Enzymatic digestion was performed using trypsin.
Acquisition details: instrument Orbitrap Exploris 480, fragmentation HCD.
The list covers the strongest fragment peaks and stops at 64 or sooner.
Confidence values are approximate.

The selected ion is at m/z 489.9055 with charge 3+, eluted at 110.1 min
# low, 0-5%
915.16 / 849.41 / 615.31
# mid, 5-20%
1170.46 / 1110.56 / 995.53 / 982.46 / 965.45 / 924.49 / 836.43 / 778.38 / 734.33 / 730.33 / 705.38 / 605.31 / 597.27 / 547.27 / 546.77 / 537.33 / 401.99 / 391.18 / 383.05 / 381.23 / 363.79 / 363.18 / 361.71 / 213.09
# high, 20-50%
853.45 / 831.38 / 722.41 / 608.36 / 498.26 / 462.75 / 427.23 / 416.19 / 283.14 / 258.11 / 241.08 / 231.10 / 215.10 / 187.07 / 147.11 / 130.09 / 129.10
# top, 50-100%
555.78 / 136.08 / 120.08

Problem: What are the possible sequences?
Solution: EEVDAAMNARPHK - secure

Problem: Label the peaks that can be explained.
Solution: y1-H2O (129.10), y1-NH3 (130.09), y1 (147.11), int. DA (187.07), int. VD (215.10), a2 (231.10), b2-H2O (241.08), int. DAA (258.11), y6²⁺ (361.71), y3 (381.23), y7²⁺ (427.23), y8²⁺ (462.75), y9²⁺ (498.26), y4 (537.33), y10-H2O²⁺ (546.77), y10-NH3²⁺ (547.27), y10²⁺ (555.78), y11²⁺ (605.31), y5 (608.36), y6-NH3 (705.38), y6 (722.41), y7 (853.45), y8 (924.49), y9 (995.53), y10 (1110.56)